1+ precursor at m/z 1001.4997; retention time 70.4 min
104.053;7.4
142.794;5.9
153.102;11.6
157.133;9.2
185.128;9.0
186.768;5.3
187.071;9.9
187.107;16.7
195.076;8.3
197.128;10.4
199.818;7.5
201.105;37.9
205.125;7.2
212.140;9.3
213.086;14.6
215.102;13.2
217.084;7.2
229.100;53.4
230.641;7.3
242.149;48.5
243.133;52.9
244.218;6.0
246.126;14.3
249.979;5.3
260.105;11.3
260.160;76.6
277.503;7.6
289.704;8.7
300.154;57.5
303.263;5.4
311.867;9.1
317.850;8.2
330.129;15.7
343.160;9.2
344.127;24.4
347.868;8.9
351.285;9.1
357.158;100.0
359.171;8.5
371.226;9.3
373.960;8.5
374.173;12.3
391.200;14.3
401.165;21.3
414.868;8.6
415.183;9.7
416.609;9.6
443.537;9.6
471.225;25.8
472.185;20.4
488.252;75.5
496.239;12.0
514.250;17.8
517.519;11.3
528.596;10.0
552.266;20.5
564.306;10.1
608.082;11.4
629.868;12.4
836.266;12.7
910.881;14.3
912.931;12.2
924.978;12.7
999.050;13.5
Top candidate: LADVDPMQL (prob. 0.99)
Modifications: none
Formula: C43H72N10O15S
Theoretical neutral mass: 1000.4899 Da
Intensity explained: 47%
Bond coverage: 5 of 8
Protein: ATPase family AAA domain-containing protein 2 (ATAD2, Q6PL18)
Location: 411-419
Organism: Homo sapiens
Residues the ladder does not order: L1-A2, V4-D5, Q8-L9
Peaks accounted for:
357.16  internal PMQ
260.16  y2
488.25  y4
300.15  b3
242.15  y2-H2O
471.23  y4-NH3
344.13  internal DPM
401.17  internal ADVD
472.19  internal DPMQ
514.25  b5
330.13  internal DVD
391.20  y3
496.24  b5-H2O
157.13  a2
185.13  b2
104.05  imm. M

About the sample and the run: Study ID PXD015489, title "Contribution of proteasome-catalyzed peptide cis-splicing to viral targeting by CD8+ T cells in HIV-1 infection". Derived from Homo sapiens. The study asks whether proteasome-catalyzed peptide cis-splicing generates HLA class I-bound HIV-1 epitopes on infected cells. HLA-I peptides were immunoprecipitated from HIV-1-infected and uninfected human cell lines (C8166 T cells and CD4.221 single HLA allele transfectants) and sequenced de novo by LC-MS/MS to find spliced viral peptides. Prep note: protease digestion skipped. Mass spectrometer: Orbitrap Fusion Lumos.